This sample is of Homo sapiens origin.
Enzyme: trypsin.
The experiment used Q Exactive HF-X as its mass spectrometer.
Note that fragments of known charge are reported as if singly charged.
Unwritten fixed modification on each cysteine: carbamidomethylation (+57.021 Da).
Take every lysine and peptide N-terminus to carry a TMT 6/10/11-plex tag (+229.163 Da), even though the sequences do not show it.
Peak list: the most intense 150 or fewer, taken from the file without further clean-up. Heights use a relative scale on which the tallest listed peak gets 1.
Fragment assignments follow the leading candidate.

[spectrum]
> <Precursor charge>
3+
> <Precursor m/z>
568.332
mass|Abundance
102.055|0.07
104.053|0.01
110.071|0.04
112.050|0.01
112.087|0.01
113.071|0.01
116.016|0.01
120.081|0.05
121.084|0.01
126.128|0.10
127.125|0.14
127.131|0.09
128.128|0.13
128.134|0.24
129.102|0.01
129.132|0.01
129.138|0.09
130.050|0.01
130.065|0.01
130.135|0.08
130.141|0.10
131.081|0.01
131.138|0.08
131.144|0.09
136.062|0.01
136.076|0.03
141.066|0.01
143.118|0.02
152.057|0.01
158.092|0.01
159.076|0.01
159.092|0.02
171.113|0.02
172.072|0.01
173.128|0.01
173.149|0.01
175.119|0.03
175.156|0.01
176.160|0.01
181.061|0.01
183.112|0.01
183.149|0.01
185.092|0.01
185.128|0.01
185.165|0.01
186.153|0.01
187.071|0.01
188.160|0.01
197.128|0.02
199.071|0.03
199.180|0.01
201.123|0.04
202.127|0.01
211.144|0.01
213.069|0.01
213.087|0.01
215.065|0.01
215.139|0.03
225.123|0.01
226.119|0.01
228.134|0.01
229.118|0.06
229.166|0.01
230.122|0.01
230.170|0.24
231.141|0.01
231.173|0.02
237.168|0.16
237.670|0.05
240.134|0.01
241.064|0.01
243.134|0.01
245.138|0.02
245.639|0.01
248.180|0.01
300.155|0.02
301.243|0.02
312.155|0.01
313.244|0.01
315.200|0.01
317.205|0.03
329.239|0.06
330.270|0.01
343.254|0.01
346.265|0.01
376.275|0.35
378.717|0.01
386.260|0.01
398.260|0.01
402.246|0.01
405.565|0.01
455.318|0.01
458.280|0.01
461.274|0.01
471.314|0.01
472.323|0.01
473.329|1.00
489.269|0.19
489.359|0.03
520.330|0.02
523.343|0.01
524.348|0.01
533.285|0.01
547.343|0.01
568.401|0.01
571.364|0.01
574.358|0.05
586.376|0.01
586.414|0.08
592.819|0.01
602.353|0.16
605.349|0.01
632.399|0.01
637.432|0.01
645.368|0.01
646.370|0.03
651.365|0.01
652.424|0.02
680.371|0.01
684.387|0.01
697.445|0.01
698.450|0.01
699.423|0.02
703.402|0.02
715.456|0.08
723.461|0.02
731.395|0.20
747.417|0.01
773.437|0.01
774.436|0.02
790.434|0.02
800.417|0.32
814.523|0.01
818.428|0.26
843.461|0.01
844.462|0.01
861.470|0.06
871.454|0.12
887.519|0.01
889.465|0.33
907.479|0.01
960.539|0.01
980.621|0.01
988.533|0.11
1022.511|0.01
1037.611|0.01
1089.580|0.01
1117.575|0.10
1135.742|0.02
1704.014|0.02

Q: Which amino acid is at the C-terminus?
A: Lysine, K.

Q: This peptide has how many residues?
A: Peptide length = 11 residues.

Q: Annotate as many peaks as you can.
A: y1 at 376.275, y2 at 473.329, y2(2+) at 237.168, y3 at 586.414, y4 at 715.456, y5 at 814.523, b1 at 329.239, b2 at 489.269, b3 at 602.353, b4 at 731.395, b5 at 818.428, b6 at 889.465, b7 at 988.533, b8 at 1117.575, y2-H2O at 455.318, y3-H2O at 568.401, y4-H2O at 697.445, b5-H2O at 800.417, b6-H2O at 871.454, a1 at 301.243, a2 at 461.274, a3 at 574.358, a4 at 703.402, a5 at 790.434, a6 at 861.470, a7 at 960.539, a8 at 1089.580, internal SA-CO at 131.081, internal SA-H2O at 141.066, internal AV-CO at 143.118, internal SA at 159.076, internal AV at 171.113, internal LP-CO at 183.149, internal VE-CO at 201.123, internal LP at 211.144, internal LE-CO at 215.139, internal LE-H2O at 225.123, internal VE at 229.118, internal LE at 243.134, internal AVE at 300.155, imm E at 102.055, intact tag at 230.170, reporter at 126.128, reporter at 127.125, reporter at 127.131, reporter at 128.128, reporter at 128.134, reporter at 129.132, reporter at 129.138, reporter at 130.135, reporter at 130.141, reporter at 131.138, reporter at 131.144, internal VE-CO iso1 at 202.127, internal VE iso1 at 230.122, intact tag iso1 at 231.173, y2(2+) iso1 at 237.670

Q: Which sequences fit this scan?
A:
  VCLESAVELPK 99%

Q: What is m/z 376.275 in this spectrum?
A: The ion y1 accounts for m/z 376.275: the last residue (K), charge 1+.

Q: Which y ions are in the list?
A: y1, y2, y3, y4 and y5.

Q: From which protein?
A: Lys-63-specific deubiquitinase BRCC36 (BRCC3, P46736), residues 227 to 237.

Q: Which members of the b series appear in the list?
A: b1, b2, b3, b4, b5, b6, b7 and b8.